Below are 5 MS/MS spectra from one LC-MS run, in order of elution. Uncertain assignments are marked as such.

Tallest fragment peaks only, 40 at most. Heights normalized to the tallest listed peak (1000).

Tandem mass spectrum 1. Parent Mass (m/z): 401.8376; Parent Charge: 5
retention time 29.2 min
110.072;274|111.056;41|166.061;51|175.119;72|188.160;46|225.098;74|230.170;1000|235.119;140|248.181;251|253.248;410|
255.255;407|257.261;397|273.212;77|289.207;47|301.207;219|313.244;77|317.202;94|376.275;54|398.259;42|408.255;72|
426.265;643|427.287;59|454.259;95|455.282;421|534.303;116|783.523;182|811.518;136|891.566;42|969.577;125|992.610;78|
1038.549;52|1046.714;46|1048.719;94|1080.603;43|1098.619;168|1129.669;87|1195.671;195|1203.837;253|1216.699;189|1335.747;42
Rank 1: [+229.1629]-APGVPHSHTK[+229.1629]PYVR isolated at M+1
ID confidence: secure
Annotation:
tag ion: 230.170
b3: 455.282
imm(H): 110.072
b1: 301.207
y8: 1216.699
y4: 534.303
y7: 1129.669
y6: 992.610
a1: 273.212
y1: 175.119
a3: 427.287
b2: 398.259
y9-H2O: 1335.747
y5: 891.566

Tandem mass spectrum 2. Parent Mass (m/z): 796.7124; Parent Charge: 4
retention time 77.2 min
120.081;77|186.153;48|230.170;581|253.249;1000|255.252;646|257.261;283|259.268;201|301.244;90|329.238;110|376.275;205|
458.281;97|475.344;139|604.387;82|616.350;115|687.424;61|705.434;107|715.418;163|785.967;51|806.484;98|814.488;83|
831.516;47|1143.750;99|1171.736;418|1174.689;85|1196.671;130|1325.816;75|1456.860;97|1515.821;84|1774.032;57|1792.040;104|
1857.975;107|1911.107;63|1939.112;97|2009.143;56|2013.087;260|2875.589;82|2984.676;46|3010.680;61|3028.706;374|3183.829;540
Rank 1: not identified

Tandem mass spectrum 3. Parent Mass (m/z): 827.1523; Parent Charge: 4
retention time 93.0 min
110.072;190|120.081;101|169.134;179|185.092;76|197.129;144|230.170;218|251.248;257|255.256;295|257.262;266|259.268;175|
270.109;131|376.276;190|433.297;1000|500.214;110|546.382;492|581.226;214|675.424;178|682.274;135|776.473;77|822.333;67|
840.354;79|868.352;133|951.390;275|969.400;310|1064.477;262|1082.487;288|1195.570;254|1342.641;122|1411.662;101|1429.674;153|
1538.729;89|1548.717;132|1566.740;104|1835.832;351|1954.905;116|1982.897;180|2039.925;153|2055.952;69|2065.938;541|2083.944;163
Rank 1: [+229.1629]-C[+45.9877]SDTWTILFSHPGDFTPVC[+45.9877]TTELGK[+229.1629]
ID confidence: probable
Annotation:
y2: 433.297
b16-H2O: 2065.938
y3: 546.382
b14: 1835.832
b6: 969.400
b7: 1082.487
b6-H2O: 951.390
b7-H2O: 1064.477
b8: 1195.570
tag ion: 230.170
b3: 581.226
y1: 376.276
imm(H): 110.072
b15: 1982.897
int. PV-CO: 169.134
y4: 675.424
b16: 2083.944
b10: 1429.674
int. PV: 197.129
b4: 682.274
b5: 868.352
b11-H2O: 1548.717
int. PGD: 270.109
b9: 1342.641
a15: 1954.905
b11: 1566.740
b10-H2O: 1411.662
imm(F): 120.081
a11: 1538.729
a5: 840.354
y5: 776.473
a16: 2055.952

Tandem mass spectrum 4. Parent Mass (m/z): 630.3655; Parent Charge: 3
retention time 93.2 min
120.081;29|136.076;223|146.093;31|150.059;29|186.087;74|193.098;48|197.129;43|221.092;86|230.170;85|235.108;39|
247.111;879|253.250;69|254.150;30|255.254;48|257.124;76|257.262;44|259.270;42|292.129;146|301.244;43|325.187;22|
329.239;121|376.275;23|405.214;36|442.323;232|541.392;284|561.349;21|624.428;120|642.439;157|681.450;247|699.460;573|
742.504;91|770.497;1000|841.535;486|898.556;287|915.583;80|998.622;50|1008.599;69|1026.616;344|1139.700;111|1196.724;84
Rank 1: [+229.1629]-VLVTGAAGQIGYALVPM
ID confidence: secure
Annotation:
b6: 770.497
y2: 247.111
b5: 699.460
b7: 841.535
b9: 1026.616
b8: 898.556
b3: 541.392
b5-H2O: 681.450
b2: 442.323
imm(Y): 136.076
b4: 642.439
int. GYA: 292.129
b1: 329.239
b4-H2O: 624.428
b10: 1139.700
a6: 742.504
int. GY: 221.092
tag ion: 230.170
b11: 1196.724
int. AGQ: 257.124
int. GQ: 186.087
b9-H2O: 1008.599
a9: 998.622
int. GY-CO: 193.098
int. VP: 197.129
a1: 301.244
int. YA: 235.108
int. IGYA: 405.214
y1: 150.059

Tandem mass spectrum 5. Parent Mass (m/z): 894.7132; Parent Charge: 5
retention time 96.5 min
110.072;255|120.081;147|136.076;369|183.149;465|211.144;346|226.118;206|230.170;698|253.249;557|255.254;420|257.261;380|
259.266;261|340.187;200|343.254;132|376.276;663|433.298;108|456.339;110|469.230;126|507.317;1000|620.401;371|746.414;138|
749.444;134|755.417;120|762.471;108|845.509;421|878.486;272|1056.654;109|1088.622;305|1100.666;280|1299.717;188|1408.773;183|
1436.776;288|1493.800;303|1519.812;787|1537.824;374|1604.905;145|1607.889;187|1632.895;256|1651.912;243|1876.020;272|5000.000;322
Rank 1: [+229.1629]-LLFGGQPLEDHTIPQIYGAIK[+229.1629]PTAVYVPLEEIMK[+229.1629] isolated at M+1
ID confidence: probable
Annotation:
y2: 507.317
b12-H2O: 1519.812
tag ion: 230.170
y1: 376.276
int. PL-CO: 183.149
b6: 845.509
b12: 1537.824
y3: 620.401
imm(Y): 136.076
int. PL: 211.144
y7: 1088.622
b11: 1436.776
y5: 878.486
b15: 1876.020
b13-H2O: 1632.895
imm(H): 110.072
int. QP: 226.118
int. PLE: 340.187
b10: 1299.717
a11: 1408.773
imm(F): 120.081
y4: 749.444
b1: 343.254
int. PLEE: 469.230
b2: 456.339

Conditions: Species sampled: Lathyrus oleraceus subsp. oleraceus. Experimental condition: material: seed protein isolate. The digest was prepared with trypsin. The data come from Q Exactive.